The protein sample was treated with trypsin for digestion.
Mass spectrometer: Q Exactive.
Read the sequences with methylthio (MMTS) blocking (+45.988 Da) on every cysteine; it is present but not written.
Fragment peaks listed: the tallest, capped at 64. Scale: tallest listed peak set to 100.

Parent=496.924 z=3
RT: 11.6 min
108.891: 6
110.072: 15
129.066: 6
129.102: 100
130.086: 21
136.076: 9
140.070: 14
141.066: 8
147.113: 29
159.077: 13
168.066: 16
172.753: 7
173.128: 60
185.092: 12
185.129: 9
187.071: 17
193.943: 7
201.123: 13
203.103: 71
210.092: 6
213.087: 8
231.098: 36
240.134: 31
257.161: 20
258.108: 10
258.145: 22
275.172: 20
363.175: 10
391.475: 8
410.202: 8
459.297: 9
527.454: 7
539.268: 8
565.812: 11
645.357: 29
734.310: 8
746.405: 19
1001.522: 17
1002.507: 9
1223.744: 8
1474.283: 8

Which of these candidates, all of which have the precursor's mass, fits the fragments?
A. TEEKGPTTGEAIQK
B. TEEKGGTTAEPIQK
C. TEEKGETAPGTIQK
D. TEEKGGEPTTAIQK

A, which is TEEKGPTTGEAIQK.

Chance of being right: 99%
Identified fragments:
147.113,y1 +K
275.172,y2 +Q
459.297,y4 +AI
645.357,y6 +GE
746.405,y7 +T
1001.522,y10 +GPT
231.098,b2 +TE
129.102,y1-H2O
130.086,y1-NH3
257.161,y2-H2O
258.145,y2-NH3
213.087,b2-H2O
363.175,b7-H2O(2+)
203.103,a2
258.108,internal GEA